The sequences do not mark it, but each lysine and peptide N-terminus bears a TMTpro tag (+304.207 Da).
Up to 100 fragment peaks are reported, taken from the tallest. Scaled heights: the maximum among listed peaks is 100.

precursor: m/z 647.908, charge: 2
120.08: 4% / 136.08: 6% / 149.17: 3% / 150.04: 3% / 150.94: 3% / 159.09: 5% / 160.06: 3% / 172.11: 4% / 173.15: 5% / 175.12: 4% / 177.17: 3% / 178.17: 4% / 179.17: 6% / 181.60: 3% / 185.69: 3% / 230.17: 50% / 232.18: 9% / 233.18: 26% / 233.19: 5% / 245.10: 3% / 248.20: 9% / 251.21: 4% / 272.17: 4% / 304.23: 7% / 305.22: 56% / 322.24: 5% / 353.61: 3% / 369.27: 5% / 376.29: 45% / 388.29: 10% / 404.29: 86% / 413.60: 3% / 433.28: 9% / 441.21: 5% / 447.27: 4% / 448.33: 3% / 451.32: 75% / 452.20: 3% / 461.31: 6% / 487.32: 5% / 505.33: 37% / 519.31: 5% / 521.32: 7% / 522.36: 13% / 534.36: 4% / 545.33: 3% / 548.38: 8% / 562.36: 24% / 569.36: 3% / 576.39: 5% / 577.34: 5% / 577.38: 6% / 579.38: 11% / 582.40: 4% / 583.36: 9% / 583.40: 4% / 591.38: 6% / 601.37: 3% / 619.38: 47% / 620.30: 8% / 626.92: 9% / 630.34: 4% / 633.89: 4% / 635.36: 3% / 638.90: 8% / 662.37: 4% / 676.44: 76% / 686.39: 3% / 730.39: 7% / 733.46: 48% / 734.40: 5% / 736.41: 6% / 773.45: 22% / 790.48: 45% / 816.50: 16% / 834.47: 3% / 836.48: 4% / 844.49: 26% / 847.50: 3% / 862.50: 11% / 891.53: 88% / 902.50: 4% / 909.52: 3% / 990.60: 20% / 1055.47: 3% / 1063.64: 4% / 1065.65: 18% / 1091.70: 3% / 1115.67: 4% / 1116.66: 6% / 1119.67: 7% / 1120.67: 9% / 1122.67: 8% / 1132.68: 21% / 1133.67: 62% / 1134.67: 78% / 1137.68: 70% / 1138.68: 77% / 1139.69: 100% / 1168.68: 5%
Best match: VTGGPGAK
Probability: 0.99
Mods: only the fixed ones
Elemental formula: C45[13C]14H101N11[15N]4O16
Calculated mass: 1293.7902 Da
Bonds covered: 7 of 7
Measured neutral mass: 1293.801 Da
Order not shown by the fragments: none
Assignments:
  451.32 y1
  522.36 y2
  579.38 y3
  676.44 y4
  733.46 y5
  790.48 y6
  891.53 y7
  404.29 b1
  505.33 b2
  562.36 b3
  619.38 b4
  773.45 b6
  844.49 b7
  487.32 b2-H2O
  601.37 b4-H2O
  376.29 a1
  534.36 a3
  591.38 a4
  816.50 a7
  638.90 precursor-H2O++
  305.22 tag ion

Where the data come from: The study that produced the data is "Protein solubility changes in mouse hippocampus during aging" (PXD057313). The sample originates from Mus musculus. The sample: run type: fraction series; material: hippocampus; fraction: 1. Enzyme used for proteolysis: trypsin. The spectra come from Orbitrap Exploris 480, and fragmentation was by HCD.